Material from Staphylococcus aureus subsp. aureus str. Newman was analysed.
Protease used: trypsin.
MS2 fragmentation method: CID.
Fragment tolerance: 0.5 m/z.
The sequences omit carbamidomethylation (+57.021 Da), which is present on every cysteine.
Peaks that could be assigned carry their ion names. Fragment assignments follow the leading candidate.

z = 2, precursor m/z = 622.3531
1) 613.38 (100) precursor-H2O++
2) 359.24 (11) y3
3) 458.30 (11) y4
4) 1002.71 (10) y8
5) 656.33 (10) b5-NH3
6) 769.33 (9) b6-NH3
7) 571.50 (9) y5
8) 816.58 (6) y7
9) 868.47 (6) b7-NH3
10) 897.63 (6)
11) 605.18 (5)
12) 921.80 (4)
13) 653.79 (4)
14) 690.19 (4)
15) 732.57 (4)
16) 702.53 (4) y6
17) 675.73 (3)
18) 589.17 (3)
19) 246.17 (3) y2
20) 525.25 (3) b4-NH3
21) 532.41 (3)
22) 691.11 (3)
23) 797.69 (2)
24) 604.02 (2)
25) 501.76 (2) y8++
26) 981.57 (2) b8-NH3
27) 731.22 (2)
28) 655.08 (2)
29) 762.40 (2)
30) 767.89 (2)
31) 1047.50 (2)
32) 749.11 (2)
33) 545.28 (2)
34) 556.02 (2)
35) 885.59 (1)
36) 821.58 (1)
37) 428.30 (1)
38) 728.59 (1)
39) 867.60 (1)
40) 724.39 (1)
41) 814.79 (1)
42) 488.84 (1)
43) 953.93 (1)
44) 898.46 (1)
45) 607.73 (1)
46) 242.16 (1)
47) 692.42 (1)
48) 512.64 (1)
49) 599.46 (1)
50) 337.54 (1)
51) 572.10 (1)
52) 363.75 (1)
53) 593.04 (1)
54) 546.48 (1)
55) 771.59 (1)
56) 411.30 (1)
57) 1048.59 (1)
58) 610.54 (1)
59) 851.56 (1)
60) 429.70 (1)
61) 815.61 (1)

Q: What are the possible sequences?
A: QLWNMLVLAR [high, 99%]

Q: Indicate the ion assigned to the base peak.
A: Assignment for m/z 613.38: precursor-H2O++, i.e. the whole peptide after loss of water.

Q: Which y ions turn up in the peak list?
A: y2, y3, y4, y5, y6, y7 and y8.